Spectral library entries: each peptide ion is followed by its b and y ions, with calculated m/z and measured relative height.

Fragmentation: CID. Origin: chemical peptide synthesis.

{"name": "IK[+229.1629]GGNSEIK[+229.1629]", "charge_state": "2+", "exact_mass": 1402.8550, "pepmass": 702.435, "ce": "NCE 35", "m_z": [293.200,350.221,376.276,393.737,410.242,458.258,467.264,471.349,489.360,514.801,528.371,585.392,618.402,645.893,786.467,819.477,876.499,915.510,933.520,1028.594], "rel": [33,16,999,33,33,82,131,180,540,65,131,393,360,753,115,131,98,491,508,295], "ann": ["b4²⁺","b5²⁺","y1","b6²⁺","y5²⁺","b7²⁺","y7²⁺","b2","y2","b8²⁺","b3","b4","y3","y8²⁺","b6","y5","y6","b7","y7","b8"]}

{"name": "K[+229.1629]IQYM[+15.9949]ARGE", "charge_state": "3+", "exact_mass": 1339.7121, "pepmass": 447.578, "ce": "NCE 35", "m_z": [148.060,205.082,236.178,290.131,300.208,361.183,371.663,381.739,432.220,435.692,455.257,471.349,490.775,492.234,568.826,579.255,597.337,599.408,742.319,870.377], "rel": [40,30,60,30,400,110,340,200,999,519,80,529,90,70,150,210,130,210,420,20], "ann": ["y1","y2","b2²⁺","y5²⁺","b3²⁺","y3","y6²⁺","b4²⁺","y4","y7²⁺","b5²⁺","b2","b6²⁺","y8²⁺","b7²⁺","y5","b8²⁺","b3","y6","y7"]}

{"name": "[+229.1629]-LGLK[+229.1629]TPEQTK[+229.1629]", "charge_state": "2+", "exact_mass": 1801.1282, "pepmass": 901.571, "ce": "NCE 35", "m_z": [343.254,376.276,400.276,477.323,486.336,513.360,534.863,599.384,605.382,645.395,663.413,701.937,713.937,730.448,734.425,831.477,870.618,932.525,971.665,1197.761,1289.783,1325.819,1426.867,1459.888], "rel": [163,510,143,224,20,224,20,20,367,143,102,143,245,795,122,999,979,469,571,469,285,204,184,326], "ann": ["b1","y1","b2","y2","b5²⁺","b3","b6²⁺","b7²⁺","y3","y7²⁺","b8²⁺","y8²⁺","b9²⁺","y9²⁺","y4","y5","b4","y6","b5","b7","y7","b8","b9","y9"]}

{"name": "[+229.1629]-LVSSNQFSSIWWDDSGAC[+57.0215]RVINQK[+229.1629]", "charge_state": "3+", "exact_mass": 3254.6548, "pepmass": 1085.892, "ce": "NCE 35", "m_z": [343.254,376.276,442.323,504.334,529.355,573.834,616.387,618.377,637.864,681.380,730.430,731.461,738.893,796.407,830.530,858.488,889.446,982.486,986.631,1005.557,1039.028,1126.060,1146.661,1179.621,1199.594,1213.573,1263.624,1274.720,1292.705,1319.650,1320.645,1361.752,1364.161,1376.671,1407.677,1440.700,1457.211,1476.779,1478.784,1591.806,1777.885,1779.890,1894.917], "rel": [154,384,154,154,77,154,77,230,77,999,230,230,768,154,230,307,384,461,307,154,230,154,77,154,230,230,154,230,154,154,154,154,77,77,307,154,384,230,154,77,77,154,154], "ann": ["b1","y1","b2","y2","b3","y7²⁺","b4","y3","y9²⁺","y10²⁺","b5","y4","y11²⁺","y12²⁺","y5","b6","y13²⁺","y14²⁺","y6","b7","y15²⁺","y17²⁺","y7","b9","y18²⁺","b19²⁺","y19²⁺","y9","b10","b21²⁺","y20²⁺","y10","y21²⁺","b22²⁺","y22²⁺","b23²⁺","y23²⁺","y11","b11","y12","y13","b13","b14"]}

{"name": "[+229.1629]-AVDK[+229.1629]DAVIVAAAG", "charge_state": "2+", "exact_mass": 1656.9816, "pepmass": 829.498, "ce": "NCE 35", "m_z": [515.303,529.816,579.350,635.892,671.409,685.426,720.945,756.464,791.982,987.588,1143.693,1157.693,1270.777], "rel": [60,40,160,350,20,490,759,999,579,30,30,30,30], "ann": ["b3","b6²⁺","b7²⁺","b8²⁺","y8","b9²⁺","b10²⁺","b11²⁺","b12²⁺","b5","y10","b7","b8"]}

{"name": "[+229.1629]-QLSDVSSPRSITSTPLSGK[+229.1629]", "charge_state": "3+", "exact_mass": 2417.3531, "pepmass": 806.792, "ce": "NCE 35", "m_z": [358.229,365.737,376.276,433.297,471.313,520.329,558.345,600.333,633.413,643.849,673.372,700.391,730.466,736.935,750.915,772.440,780.451,794.431,823.967,831.514,844.954,859.472,873.502,918.546,931.015,946.504,950.023,974.531,993.539,1019.593,1022.050,1031.073,1132.677,1219.710,1688.902], "rel": [110,10,30,50,50,90,30,50,20,20,460,20,280,90,30,100,40,10,30,70,90,50,999,50,30,80,50,170,30,50,20,290,300,40,10], "ann": ["b1","y5²⁺","y1","y2","b2","y3","b3","b9²⁺","y4","b10²⁺","b4","b11²⁺","y5","y12²⁺","b12²⁺","b5","y13²⁺","b13²⁺","y14²⁺","y6","b14²⁺","b6","y15²⁺","y7","y16²⁺","b7","b16²⁺","y17²⁺","b17²⁺","y8","b18²⁺","y18²⁺","y9","y10","b14"]}

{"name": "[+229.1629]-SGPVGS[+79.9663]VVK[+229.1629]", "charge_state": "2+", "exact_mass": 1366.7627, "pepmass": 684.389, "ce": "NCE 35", "m_z": [317.202,374.224,376.276,399.720,471.276,475.344,497.780,526.291,570.345,574.413,627.366,741.411,794.365,798.432,893.433,897.501,992.502,994.554,1051.575], "rel": [170,240,749,10,10,320,20,30,210,539,999,160,40,70,50,50,380,110,110], "ann": ["b1","b2","y1","y5²⁺","b3","y2","y7²⁺","y8²⁺","b4","y3","b5","y4","b6","y5","b7","y6","b8","y7","y8"]}

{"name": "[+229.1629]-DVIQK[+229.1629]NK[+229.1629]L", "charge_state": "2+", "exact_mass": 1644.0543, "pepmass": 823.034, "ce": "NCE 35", "m_z": [345.197,444.266,480.834,489.360,521.837,544.863,557.350,578.858,601.405,603.403,650.939,685.408,757.487,960.661,1042.666,1088.719,1156.709,1201.803,1300.872], "rel": [140,110,30,50,50,120,100,30,40,110,999,90,330,100,60,110,60,90,60], "ann": ["b1","b2","y4²⁺","y2","b5²⁺","y5²⁺","b3","b6²⁺","y6²⁺","y3","y7²⁺","b4","b7²⁺","y4","b5","y5","b6","y6","y7"]}